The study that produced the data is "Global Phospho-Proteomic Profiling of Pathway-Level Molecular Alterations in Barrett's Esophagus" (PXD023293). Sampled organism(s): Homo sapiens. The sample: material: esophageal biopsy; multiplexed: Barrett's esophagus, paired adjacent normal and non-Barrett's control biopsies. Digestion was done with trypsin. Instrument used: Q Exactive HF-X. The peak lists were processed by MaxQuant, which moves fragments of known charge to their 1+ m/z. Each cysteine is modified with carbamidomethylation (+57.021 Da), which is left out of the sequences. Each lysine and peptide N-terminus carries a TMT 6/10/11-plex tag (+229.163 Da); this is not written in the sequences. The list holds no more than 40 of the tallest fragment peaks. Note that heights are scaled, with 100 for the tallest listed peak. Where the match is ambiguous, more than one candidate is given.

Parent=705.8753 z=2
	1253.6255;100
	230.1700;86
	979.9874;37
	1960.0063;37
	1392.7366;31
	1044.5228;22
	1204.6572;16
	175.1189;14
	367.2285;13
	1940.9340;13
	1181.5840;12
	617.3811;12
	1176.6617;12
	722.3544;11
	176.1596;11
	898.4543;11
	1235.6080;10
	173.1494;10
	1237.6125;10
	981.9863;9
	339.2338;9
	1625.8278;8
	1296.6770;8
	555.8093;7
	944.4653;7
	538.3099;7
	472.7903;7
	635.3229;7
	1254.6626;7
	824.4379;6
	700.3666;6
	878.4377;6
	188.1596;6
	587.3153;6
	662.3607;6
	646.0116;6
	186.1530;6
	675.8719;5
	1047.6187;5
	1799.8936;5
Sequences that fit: {"HGYKMETS": "high"}
Calculated monoisotopic mass: 1409.7379 Da | Error: -1.3 ppm | Matched intensity: 30% | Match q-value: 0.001 | Order not shown by the fragments: G2-Y3, T7-S8
Peak identities: 230.17 (tag ion), 339.23 (a1), 367.23 (b1), 472.79 (b4++), 538.31 (b5++), 587.32 (b3), 824.44 (y5), 1044.52 (y7), 1176.66 (a6), 1204.66 (b6)